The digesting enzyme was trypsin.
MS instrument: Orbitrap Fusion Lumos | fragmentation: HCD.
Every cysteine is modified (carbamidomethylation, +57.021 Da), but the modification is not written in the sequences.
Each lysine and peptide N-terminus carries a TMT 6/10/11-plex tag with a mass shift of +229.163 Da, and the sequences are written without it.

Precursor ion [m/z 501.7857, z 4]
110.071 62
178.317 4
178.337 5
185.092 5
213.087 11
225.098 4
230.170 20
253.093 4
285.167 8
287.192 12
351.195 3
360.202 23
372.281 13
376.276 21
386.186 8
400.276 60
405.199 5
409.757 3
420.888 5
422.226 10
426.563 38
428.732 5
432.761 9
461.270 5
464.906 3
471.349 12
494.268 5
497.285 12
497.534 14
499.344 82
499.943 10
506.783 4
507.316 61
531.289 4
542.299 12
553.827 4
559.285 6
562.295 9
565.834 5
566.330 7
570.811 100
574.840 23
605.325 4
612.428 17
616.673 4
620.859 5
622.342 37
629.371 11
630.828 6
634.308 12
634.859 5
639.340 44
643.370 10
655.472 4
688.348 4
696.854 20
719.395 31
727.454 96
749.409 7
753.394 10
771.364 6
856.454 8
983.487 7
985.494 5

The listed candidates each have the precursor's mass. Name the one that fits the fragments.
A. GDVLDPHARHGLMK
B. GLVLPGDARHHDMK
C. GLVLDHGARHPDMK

It's C: GLVLDHGARHPDMK. Matched fragment ions of the b and y series: 5 for A, 13 for B and 26 for C.

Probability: 99%
Ion assignments: y8^2 = 570.811; b5 = 727.454; b3 = 499.344; H immonium = 110.071; y2 = 507.316; b2 = 400.276; y9^2 = 639.340; y9^3 = 426.563; y3 = 622.342; y4 = 719.395; b9^2 = 574.840; y4^2 = 360.202; y1 = 376.276; tag ion = 230.170; y10^2 = 696.854; b4 = 612.428; precursor-NH3^4 = 497.534; a2 = 372.281; a3 = 471.349; y7^2 = 542.299; precursor-H2O^4 = 497.285; b1 = 287.192; int. PD = 213.087; b10^2 = 643.370; int. HGAR = 422.226; b12^3 = 499.943; y11^2 = 753.394; b6^2 = 432.761; y8-NH3^2 = 562.295; y5 = 856.454; int. GAR = 285.167; b9-NH3^2 = 566.330; b12^2 = 749.409; y9-NH3^2 = 630.828; b9-H2O^2 = 565.834; int. PD-CO = 185.092; b7^2 = 461.270; y5^2 = 428.732; b10-NH3^2 = 634.859; y6^2 = 506.783; int. DH = 253.093; int. DH-CO = 225.098; y10^3 = 464.906; y4-H2O^2 = 351.195